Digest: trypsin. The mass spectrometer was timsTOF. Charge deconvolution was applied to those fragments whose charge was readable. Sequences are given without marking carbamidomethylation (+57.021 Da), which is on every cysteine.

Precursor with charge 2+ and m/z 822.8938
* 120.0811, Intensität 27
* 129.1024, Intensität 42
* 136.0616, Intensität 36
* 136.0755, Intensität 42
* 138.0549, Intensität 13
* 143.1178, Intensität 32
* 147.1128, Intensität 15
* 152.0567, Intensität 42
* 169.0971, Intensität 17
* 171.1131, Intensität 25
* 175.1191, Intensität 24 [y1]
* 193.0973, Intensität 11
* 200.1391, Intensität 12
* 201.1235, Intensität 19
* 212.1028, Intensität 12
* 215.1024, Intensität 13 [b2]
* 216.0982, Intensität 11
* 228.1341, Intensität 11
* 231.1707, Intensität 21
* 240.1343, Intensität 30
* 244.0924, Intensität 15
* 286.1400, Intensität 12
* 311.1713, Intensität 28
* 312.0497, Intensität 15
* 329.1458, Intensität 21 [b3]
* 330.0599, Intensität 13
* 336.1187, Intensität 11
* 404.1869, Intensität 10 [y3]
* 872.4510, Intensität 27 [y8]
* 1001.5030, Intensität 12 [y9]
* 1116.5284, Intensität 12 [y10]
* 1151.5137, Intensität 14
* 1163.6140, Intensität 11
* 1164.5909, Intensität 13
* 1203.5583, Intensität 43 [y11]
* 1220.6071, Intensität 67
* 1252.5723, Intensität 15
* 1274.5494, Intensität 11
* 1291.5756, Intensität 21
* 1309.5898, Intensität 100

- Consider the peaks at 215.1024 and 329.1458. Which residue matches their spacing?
  The match is asparagine (N): gap 114.0434, residue mass 114.0429.

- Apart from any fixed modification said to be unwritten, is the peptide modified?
  No, there is none to report.

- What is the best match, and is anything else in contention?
  VDNLSDEGALNINDR 0.99

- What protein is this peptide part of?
  Protein transport protein Sec24A (Sec24a, Q3U2P1), residues 946 to 960.

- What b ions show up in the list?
  b2 and b3.

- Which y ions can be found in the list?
  y1, y3, y8, y9, y10 and y11.